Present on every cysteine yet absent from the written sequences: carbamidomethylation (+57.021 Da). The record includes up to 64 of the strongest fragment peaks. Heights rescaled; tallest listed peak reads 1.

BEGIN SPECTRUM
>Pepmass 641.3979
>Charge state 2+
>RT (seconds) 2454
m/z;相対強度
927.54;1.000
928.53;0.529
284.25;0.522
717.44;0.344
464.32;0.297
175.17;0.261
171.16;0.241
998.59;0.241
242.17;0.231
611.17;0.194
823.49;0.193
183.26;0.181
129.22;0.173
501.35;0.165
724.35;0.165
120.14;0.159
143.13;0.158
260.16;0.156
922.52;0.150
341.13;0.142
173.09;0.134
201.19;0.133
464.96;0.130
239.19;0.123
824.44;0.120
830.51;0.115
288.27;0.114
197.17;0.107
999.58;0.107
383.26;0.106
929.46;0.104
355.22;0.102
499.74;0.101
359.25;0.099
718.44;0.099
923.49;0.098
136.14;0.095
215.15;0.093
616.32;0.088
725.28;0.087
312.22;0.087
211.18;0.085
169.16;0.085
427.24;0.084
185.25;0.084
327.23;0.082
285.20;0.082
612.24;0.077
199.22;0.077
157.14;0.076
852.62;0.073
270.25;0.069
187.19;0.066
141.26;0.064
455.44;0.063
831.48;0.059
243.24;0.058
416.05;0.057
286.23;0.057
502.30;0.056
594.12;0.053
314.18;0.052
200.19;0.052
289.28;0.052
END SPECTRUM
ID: GLLAPITDVVKR
Confidence: very high, 99%
Elemental formula: C58H104N16O16
Theoretical neutral mass: 1280.7816 Da
Bond coverage: 8 of 11
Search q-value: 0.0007
Protein match: Peptidase E (pepE, P0A7C7)
Location: 101-112
Order not fixed by the main ion series: G1-L2, V9-K11
Fragment matches: 927.54 -> y8, 928.53 -> y8 isotope, 284.25 -> b3, 717.44 -> y6, 464.32 -> y8++, 175.17 -> y1, 171.16 -> b2, 998.59 -> y9, 501.35 -> y4, 143.13 -> a2, 830.51 -> y7, 999.58 -> y9 isotope, 355.22 -> b4, 359.25 -> y6++, 718.44 -> y6 isotope, 616.32 -> y5, 327.23 -> a4, 157.14 -> y1-H2O, 852.62 -> a9, 455.44 -> y8-H2O++, 831.48 -> y7 isotope, 416.05 -> y7++, 502.30 -> y4 isotope

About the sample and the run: Organism: Escherichia coli. Recorded for this sample: material: cell pellet; medium: Mueller-Hinton II broth; time: overnight culture. The proteins had been digested by trypsin. Spectra from Orbitrap Fusion Lumos, fragmentation method HCD. Low-resolution MS/MS; allow 0.5 m/z on fragment masses.